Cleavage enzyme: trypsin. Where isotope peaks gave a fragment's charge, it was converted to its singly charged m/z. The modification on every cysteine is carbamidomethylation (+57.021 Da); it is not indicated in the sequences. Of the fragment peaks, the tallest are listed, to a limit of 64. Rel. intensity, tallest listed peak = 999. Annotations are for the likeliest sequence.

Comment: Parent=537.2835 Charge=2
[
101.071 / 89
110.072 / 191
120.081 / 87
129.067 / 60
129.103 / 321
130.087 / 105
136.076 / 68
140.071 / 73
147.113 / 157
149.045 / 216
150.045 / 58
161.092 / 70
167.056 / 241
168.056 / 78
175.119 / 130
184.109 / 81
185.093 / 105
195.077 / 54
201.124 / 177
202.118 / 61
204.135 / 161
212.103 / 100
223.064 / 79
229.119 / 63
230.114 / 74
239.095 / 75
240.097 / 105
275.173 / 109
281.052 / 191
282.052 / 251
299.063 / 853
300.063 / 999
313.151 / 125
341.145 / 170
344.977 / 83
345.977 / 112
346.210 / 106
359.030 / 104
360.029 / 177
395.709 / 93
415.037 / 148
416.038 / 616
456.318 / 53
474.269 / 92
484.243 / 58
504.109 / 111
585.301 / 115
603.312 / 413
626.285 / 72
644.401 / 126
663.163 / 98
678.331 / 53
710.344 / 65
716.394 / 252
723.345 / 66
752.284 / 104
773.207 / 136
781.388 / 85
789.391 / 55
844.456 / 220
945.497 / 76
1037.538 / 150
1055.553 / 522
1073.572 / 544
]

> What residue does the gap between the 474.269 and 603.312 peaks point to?
A difference of 129.043 is observed; it matches glutamate (E), residue mass 129.043.

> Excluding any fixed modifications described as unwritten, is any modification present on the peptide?
No, there is none to report.

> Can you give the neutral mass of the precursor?
1072.552 Da, where the mass equals 2 times (m/z − 1.00728).

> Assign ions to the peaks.
603.31: y6; 129.10: y1-H2O; 716.39: y7; 844.46: y9; 341.15: b4-NH3; 204.14: y2; 147.11: y1; 585.30: y6-H2O; 275.17: y3; 346.21: y4; 130.09: y1-NH3; 212.10: b2-H2O; 474.27: y5; 101.07: a1; 781.39: b8-H2O; 945.50: y10; 230.11: b2; 710.34: b7-H2O; 202.12: a2

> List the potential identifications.
QTGAIEQAAGK (very strong)

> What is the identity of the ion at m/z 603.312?
Ion y6 is the peak at m/z 603.312: the last 6 residues (EQAAGK), charge 1+.